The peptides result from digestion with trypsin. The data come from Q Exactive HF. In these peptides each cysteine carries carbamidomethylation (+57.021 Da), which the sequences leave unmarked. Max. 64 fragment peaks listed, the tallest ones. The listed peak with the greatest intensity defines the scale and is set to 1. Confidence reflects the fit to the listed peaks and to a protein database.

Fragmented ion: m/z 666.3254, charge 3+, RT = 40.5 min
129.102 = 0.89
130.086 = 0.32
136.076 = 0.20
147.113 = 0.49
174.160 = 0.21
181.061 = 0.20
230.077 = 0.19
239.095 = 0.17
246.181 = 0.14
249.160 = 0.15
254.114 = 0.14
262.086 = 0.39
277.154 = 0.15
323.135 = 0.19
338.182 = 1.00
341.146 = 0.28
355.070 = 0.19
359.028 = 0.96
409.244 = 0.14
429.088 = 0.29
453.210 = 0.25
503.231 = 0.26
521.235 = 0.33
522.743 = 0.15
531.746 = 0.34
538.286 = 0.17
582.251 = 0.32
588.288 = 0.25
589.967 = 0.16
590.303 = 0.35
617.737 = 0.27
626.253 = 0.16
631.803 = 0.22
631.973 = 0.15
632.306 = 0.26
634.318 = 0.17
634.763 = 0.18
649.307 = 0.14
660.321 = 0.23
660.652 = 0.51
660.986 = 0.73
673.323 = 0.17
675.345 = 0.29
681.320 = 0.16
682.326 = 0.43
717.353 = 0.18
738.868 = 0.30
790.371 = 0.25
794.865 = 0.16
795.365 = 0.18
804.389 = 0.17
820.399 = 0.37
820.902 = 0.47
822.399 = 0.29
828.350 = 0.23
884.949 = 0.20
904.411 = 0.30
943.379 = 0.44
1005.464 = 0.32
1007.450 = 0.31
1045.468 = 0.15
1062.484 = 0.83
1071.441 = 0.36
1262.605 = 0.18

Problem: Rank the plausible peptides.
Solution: NDKYLTSLGTNDHEYVK (prob. 99%)

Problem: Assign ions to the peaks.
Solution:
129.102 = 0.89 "y1-H2O"
130.086 = 0.32 "y1-NH3"
136.076 = 0.20 "immonium Y"
147.113 = 0.49 "y1"
174.160 = 0.21 "unassigned"
181.061 = 0.20 "unassigned"
230.077 = 0.19 "b2"
239.095 = 0.17 "unassigned"
246.181 = 0.14 "y2"
249.160 = 0.15 "internal YL-CO"
254.114 = 0.14 "unassigned"
262.086 = 0.39 "unassigned"
277.154 = 0.15 "internal YL"
323.135 = 0.19 "unassigned"
338.182 = 1.00 "unassigned"
341.146 = 0.28 "b3-NH3"
355.070 = 0.19 "unassigned"
359.028 = 0.96 "unassigned"
409.244 = 0.14 "y3"
429.088 = 0.29 "unassigned"
453.210 = 0.25 "unassigned"
503.231 = 0.26 "y8^2+"
521.235 = 0.33 "b4"
522.743 = 0.15 "y9-H2O^2+"
531.746 = 0.34 "y9^2+"
538.286 = 0.17 "y4"
582.251 = 0.32 "unassigned"
588.288 = 0.25 "y10^2+"
589.967 = 0.16 "y15^3+"
590.303 = 0.35 "unassigned"
617.737 = 0.27 "unassigned"
626.253 = 0.16 "unassigned"
631.803 = 0.22 "y11^2+"
631.973 = 0.15 "unassigned"
632.306 = 0.26 "y11^2+ M+1"
634.318 = 0.17 "b5"
634.763 = 0.18 "unassigned"
649.307 = 0.14 "unassigned"
660.321 = 0.23 "precursor-H2O^3+"
660.652 = 0.51 "precursor-NH3^3+"
660.986 = 0.73 "precursor-NH3^3+ M+1"
673.323 = 0.17 "y12-H2O^2+"
675.345 = 0.29 "y5"
681.320 = 0.16 "unassigned"
682.326 = 0.43 "y12^2+"
717.353 = 0.18 "b6-H2O"
738.868 = 0.30 "y13^2+"
790.371 = 0.25 "y6"
794.865 = 0.16 "b14^2+"
795.365 = 0.18 "b14^2+ M+1"
804.389 = 0.17 "b7-H2O"
820.399 = 0.37 "y14^2+"
820.902 = 0.47 "y14^2+ M+1"
822.399 = 0.29 "b7"
828.350 = 0.23 "unassigned"
884.949 = 0.20 "unassigned"
904.411 = 0.30 "y7"
943.379 = 0.44 "unassigned"
1005.464 = 0.32 "y8"
1007.450 = 0.31 "unassigned"
1045.468 = 0.15 "unassigned"
1062.484 = 0.83 "y9"
1071.441 = 0.36 "unassigned"
1262.605 = 0.18 "y11"